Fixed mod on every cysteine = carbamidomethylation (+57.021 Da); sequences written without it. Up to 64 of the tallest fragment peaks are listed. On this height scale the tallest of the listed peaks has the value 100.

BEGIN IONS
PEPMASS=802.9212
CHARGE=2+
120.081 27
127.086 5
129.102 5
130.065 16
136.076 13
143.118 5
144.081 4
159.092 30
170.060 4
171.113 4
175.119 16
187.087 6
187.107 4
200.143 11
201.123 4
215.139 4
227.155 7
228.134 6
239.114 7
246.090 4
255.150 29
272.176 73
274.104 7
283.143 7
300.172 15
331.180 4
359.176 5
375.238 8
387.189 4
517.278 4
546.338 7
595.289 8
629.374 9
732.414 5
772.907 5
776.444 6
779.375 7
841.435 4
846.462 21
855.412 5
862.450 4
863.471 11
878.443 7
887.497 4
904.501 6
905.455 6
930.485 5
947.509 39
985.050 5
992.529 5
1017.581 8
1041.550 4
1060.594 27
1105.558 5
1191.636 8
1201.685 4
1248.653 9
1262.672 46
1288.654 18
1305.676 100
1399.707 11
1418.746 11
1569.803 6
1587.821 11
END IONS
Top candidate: WLGGMLTNWK[Carbamyl]TVR (confidence 0.90)
Chemical formula: C73H113N21O18S; Precursor mass error: -0.9 ppm; Share of listed intensity explained: 53%; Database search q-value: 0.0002; From protein: Small ribosomal subunit protein uS2 (rpsB, A0A176X538); Protein's organism: Enterobacter cloacae; Observed mass: 1603.828 Da; Order not shown by the fragments: W1-L2, T11-V12
Annotation:
| m/z | ion |
|---|---|
| 1305.676 | y11 |
| 272.176 | a2 |
| 947.509 | y7 |
| 159.092 | Imm-W |
| 1060.594 | y8 |
| 846.462 | y6 |
| 1288.654 | y11-NH3 |
| 175.119 | y1 |
| 300.172 | b2 |
| 1248.653 | y10 |
| 375.238 | y3 |
| 1191.636 | y9 |
| 546.338 | y4 |
| 228.134 | internal-LGG |
| 732.414 | y5 |
| 930.485 | y7-NH3 |
| 143.118 | internal-LG-CO |
| 359.176 | internal-LGGM |
| 215.139 | internal-LT |
| 171.113 | internal-LG |
| 246.090 | internal-GGM |
| 201.123 | internal-TV |

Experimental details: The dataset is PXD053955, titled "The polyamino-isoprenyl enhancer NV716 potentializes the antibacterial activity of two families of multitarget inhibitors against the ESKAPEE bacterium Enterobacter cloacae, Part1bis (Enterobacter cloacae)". Sample organism: Enterobacter cloacae. The sample: strain: ATCC 23355; material: cell lysate; extract: streptavidin enrichment of click-labelled proteins. Digested with trypsin. Mass spectrometer used: Q Exactive Plus. Charge deconvolution was applied to those fragments whose charge was readable.